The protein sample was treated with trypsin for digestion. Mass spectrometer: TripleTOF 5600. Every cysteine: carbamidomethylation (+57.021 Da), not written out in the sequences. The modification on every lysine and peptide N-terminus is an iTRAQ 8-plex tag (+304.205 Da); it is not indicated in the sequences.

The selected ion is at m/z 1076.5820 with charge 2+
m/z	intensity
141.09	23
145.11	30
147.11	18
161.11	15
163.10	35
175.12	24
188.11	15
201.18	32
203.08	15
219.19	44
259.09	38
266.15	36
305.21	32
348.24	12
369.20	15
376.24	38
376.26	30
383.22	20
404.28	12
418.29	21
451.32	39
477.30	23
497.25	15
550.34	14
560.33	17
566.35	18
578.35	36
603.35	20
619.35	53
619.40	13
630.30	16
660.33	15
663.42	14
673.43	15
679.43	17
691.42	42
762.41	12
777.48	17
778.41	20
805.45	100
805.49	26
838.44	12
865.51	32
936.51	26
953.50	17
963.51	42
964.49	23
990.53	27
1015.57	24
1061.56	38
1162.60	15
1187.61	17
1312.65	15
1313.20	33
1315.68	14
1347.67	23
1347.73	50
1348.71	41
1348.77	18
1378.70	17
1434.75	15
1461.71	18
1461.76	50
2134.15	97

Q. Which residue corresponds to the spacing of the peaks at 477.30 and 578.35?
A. The distance between the peaks is 101.05, which fits the residue mass of threonine (T), 101.05.

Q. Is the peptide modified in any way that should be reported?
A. No modification to report.

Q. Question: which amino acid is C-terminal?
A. Arginine (R).

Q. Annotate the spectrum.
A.
175.12 → y1
305.21 → tag ion
376.26 → b1
477.30 → b2
550.34 → a3
560.33 → b3-H2O
578.35 → b3
619.35 → y5
673.43 → b4-H2O
691.42 → b4
777.48 → a5
805.45 → b5
838.44 → y15^2+
865.51 → y7
1347.73 → y12
1434.75 → b11
1461.76 → y13

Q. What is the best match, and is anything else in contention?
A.
1. ATTLNPNAAEFVPFSLR [confident]

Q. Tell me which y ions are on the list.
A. y1, y5, y7, y12, y13 and y15.

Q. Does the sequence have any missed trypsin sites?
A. None were missed.

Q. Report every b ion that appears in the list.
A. b1, b2, b3, b4, b5 and b11.